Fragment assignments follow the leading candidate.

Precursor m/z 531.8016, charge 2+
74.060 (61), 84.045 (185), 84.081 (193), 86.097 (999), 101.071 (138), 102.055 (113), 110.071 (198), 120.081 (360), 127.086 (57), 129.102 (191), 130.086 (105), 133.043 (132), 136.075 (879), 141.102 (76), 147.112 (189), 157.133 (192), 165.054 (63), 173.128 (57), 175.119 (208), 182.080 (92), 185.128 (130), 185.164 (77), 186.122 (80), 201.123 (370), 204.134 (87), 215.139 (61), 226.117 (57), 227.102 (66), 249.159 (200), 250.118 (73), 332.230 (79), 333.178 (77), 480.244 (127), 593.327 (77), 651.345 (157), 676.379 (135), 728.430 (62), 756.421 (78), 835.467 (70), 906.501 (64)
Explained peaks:
* 147.112 = y1 +K
* 333.178 = y3 +GE
* 480.244 = y4 +F
* 593.327 = y5 +L
* 835.467 = y7 +NK
* 906.501 = y8 +A
* 130.086 = y1-NH3
* 129.102 = a1
* 84.045 = imm. E-H2O
* 84.081 = imm. K-NH3
* 86.097 = imm. L/I
* 102.055 = imm. E
* 120.081 = imm. F
Assignment: (+43.01)-IANKLFGEK
Assignment confidence: tentative
Not ruled out: IANK(+43.01)LFGEK (speculative)
Same sequence; the site is what is uncertain.

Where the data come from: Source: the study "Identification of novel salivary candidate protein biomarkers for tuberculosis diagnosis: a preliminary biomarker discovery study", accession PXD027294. Sample origin: Homo sapiens. Enzyme used for proteolysis: trypsin. Spectra were recorded on Q Exactive using HCD fragmentation.